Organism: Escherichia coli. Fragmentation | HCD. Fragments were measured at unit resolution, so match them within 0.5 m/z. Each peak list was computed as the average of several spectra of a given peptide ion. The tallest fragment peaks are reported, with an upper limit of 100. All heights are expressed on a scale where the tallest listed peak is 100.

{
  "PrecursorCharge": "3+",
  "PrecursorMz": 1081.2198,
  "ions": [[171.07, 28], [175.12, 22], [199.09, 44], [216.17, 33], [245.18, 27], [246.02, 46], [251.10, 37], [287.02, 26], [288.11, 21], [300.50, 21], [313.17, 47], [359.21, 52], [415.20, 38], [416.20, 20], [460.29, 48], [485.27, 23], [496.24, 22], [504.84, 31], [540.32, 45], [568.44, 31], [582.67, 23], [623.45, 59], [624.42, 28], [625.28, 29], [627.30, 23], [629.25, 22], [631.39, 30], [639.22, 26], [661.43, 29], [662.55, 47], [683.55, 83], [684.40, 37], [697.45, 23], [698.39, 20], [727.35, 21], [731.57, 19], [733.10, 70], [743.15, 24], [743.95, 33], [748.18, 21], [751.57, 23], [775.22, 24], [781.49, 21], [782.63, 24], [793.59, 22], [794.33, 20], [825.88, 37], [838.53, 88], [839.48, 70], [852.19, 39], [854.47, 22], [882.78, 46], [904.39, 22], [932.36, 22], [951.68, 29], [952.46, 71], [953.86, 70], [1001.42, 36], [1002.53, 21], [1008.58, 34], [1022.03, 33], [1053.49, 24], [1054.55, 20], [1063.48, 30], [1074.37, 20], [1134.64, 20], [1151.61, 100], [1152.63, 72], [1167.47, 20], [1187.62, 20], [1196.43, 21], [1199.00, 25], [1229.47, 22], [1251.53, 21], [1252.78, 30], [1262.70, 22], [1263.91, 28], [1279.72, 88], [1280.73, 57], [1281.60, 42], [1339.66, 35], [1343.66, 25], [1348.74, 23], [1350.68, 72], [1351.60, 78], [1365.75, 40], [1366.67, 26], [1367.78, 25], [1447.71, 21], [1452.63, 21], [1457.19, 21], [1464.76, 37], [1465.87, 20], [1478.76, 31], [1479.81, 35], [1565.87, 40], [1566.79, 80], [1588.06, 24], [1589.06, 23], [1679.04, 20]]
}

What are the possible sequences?
VVNPSDDPIAASQAVVLSQAQAQNSQYTLAR
Confidence: 99%

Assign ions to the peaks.
1151.61 -> y10 | 838.53 -> y7 | 1279.72 -> y11 | 1152.63 -> y10 iso1 | 1350.68 -> y12 | 952.46 -> y8 | 733.10 -> b15 2+ | 623.45 -> y5 | 1280.73 -> y11 iso1 | 359.21 -> y3 | 460.29 -> y4 | 313.17 -> b3 | 246.02 -> y2 | 882.78 -> b18 2+ | 199.09 -> b2 | 1565.87 -> y14 | 1365.75 -> b14 | 1464.76 -> b15 | 1479.81 -> y13 iso1 | 1008.58 -> b10 | 1478.76 -> y13 | 624.42 -> y5 iso1 | 171.07 -> a2 | 1366.67 -> b14 iso1 | 782.63 -> b16 2+ | 751.57 -> y6 | 175.12 -> y1 | 1262.70 -> y11-NH3 | 727.35 -> b7 | 1679.04 -> y15 | 1134.64 -> y10-NH3 | 1465.87 -> b15 iso1

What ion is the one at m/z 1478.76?
Peak at m/z 1478.76, assigned y13: the last 13 residues (QAQAQNSQYTLAR), charge 1+.

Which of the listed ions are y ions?
y1, y2, y3, y4, y5, y6, y7, y8, y10, y11, y12, y13, y14 and y15.